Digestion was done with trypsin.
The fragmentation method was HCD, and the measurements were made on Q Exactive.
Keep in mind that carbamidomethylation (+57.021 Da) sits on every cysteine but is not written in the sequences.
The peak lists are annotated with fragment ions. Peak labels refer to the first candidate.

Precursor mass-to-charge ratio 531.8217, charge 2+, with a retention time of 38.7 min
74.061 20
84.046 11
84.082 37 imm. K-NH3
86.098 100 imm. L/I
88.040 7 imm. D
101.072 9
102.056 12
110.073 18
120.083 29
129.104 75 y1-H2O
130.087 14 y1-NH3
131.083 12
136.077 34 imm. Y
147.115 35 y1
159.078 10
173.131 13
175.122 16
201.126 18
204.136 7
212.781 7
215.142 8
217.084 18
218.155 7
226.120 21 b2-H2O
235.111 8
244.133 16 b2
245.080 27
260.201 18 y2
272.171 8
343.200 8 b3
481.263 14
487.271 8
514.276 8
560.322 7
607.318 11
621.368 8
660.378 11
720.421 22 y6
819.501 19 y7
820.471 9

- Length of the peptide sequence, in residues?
  It has 9 residues.

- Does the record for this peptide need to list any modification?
  No modifications to list.

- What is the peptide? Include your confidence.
  KDVLYPSLK
Certainty: probable